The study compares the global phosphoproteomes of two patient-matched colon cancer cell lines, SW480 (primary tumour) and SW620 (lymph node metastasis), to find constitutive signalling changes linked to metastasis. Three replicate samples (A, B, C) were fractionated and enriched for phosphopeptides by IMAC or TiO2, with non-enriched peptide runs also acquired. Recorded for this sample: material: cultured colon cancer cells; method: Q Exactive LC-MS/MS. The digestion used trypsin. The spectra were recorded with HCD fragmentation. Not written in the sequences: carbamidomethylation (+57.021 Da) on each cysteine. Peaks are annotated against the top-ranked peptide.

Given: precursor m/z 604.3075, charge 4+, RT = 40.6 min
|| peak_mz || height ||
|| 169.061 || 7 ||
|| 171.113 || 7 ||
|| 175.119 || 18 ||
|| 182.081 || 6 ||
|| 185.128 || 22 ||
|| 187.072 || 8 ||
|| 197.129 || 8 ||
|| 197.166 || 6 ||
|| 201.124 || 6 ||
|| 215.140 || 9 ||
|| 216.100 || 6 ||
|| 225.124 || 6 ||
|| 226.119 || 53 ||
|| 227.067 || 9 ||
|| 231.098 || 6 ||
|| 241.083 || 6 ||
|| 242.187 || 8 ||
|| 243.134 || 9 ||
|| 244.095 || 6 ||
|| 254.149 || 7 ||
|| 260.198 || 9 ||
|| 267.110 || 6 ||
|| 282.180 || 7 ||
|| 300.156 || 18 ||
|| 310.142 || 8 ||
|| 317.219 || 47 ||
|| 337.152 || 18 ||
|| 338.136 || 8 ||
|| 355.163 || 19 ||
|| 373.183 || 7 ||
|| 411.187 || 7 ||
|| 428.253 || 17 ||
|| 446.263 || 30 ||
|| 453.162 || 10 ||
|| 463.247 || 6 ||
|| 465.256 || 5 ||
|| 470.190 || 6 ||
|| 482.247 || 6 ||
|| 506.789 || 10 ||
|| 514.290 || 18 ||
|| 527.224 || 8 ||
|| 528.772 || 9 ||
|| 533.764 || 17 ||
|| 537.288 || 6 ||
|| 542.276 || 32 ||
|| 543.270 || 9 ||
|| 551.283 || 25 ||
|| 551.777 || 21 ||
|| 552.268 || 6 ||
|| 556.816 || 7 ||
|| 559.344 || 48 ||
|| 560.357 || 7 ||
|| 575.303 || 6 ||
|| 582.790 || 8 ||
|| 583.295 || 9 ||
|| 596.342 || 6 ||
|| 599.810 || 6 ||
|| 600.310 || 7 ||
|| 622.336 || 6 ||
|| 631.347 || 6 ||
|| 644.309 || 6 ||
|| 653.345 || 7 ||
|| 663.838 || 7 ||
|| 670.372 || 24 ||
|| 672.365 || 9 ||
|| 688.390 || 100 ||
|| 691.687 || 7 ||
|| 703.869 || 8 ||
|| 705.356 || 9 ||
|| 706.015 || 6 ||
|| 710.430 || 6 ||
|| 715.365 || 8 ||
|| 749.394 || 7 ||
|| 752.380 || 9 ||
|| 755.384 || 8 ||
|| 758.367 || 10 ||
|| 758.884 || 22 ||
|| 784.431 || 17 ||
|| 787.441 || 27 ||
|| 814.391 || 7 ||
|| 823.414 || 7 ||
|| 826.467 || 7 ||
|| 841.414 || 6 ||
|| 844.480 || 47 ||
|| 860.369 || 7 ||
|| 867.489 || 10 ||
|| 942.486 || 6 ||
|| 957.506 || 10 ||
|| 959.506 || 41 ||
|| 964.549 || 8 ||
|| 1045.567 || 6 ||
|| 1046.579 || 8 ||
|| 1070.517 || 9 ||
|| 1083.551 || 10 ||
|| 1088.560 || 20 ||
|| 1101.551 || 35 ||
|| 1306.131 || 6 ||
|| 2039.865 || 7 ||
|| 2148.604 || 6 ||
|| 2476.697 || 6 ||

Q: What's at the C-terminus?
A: Lysine (K).

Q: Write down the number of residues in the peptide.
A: 22 residues.

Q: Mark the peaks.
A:
| m/z | ion |
|---|---|
| 260.198 | y2 +LK |
| 317.219 | y3 +G |
| 446.263 | y4 +E |
| 559.344 | y5 +L |
| 688.390 | y6 +E |
| 844.480 | y8 +GV |
| 959.506 | y9 +D |
| 1088.560 | y10 +E |
| 242.187 | b2 +KI |
| 957.506 | b8 |
| 1101.551 | b10 +GS |
| 551.283 | b10++ |
| 599.810 | b11++ +P |
| 663.838 | b12++ +Q |
| 814.391 | b15++ +EDG |
| 428.253 | y4-H2O |
| 670.372 | y6-H2O |
| 826.467 | y8-H2O |
| 942.486 | y9-NH3 |
| 596.342 | b5-NH3 |
| 1083.551 | b10-H2O |
| 542.276 | b10-H2O++ |
| 169.061 | internal EG-H2O |
| 171.113 | internal GL |
| 187.072 | internal EG |
| 215.140 | internal EL-CO |
| 216.100 | internal NT |
| 225.124 | internal EL-H2O |
| 226.119 | internal PQ |
| 231.098 | internal TE |
| 243.134 | internal EL |
| 244.095 | internal NE |
| 300.156 | internal LEG |
| 337.152 | internal PQE-H2O |
| 355.163 | internal PQE |
| 470.190 | internal PQED |
| 600.310 | b11++ isotope |

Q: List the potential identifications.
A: KIKNENTEGSPQEDGVELEGLK
Chance of being right: 0.99

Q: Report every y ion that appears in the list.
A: y2, y3, y4, y5, y6, y8, y9 and y10.

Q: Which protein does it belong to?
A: DNA topoisomerase 2-alpha (TOP2A, P11388), residues 1238 to 1259.

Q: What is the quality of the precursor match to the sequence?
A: That is an error of +1.5 ppm, since the calculated m/z is 604.3066.